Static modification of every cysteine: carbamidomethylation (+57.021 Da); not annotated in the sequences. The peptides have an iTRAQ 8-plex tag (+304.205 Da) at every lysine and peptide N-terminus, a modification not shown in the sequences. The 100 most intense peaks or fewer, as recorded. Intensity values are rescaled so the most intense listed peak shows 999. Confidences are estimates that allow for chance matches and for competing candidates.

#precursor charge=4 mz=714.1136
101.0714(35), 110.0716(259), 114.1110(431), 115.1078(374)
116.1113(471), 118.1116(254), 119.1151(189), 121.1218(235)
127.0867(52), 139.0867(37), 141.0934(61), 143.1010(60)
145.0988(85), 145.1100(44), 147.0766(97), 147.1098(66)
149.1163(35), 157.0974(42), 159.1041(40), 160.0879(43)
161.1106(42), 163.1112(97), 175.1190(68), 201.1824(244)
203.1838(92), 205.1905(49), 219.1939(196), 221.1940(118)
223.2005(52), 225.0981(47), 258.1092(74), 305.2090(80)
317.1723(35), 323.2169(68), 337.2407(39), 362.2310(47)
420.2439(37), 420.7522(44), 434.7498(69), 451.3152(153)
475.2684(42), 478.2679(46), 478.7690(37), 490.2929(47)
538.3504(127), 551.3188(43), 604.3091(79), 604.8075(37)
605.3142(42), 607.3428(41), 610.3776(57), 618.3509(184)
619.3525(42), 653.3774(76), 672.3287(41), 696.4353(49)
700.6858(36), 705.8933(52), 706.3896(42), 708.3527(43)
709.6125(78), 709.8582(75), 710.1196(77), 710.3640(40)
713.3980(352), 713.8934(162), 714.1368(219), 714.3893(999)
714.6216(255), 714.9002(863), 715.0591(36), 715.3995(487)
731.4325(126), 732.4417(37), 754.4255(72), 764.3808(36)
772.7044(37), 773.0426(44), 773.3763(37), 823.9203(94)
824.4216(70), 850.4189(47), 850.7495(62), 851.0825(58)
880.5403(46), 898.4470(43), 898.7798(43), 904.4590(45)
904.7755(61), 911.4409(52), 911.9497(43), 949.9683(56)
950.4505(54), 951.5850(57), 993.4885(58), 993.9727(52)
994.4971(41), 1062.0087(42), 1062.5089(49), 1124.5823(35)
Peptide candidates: {"GQQIHSHDYREPSPYTDSK": 0.99}
PTMs: only the fixed ones; Molecular formula: C110[13C]14H189N35[15N]2O40; Precursor error: -1.7 ppm; Share of listed intensity explained: 39%; Cleavages seen: 11 of 18; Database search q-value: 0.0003; Source protein: Flavin-containing monooxygenase (C7M84_019805, A0A3R7NN17); Protein positions: 174-192; Measured neutral mass: 2852.425 Da
Ions assigned: Imm-Q (101.0714) | Imm-H (110.0716) | reporter ion (114.1110) | reporter ion (115.1078) | reporter ion (116.1113) | reporter ion (118.1116) | reporter ion (119.1151) | reporter ion (121.1218) | b1 (362.2310) | b5(2+) (434.7498) | y1 (451.3152) | b6(2+) (478.2679) | b6(2+) iso1 (478.7690) | b2 (490.2929) | y2 (538.3504) | b8(2+) (604.3091) | b8(2+) iso1 (604.8075) | b8(2+) iso2 (605.3142) | b3 (618.3509) | b3 iso1 (619.3525) | y3 (653.3774) | b15(3+) (700.6858) | y15(3+) (708.3527) | p-18(4+) (709.6125) | p-17(4+) (709.8582) | b4 (731.4325) | b4 iso1 (732.4417) | y4 (754.4255) | b17(3+) (772.7044) | b17(3+) iso1 (773.0426) | b17(3+) iso2 (773.3763) | y11(2+) (823.9203) | y11(2+) iso1 (824.4216) | b13-18(2+) (911.4409) | b13-18(2+) iso1 (911.9497) | y13(2+) (949.9683) | y14(2+) (993.4885) | y15(2+) (1062.0087) | y15(2+) iso1 (1062.5089)

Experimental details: The sample under study is from Penaeus vannamei. The proteins underwent trypsin digestion. Acquired on Q Exactive HF.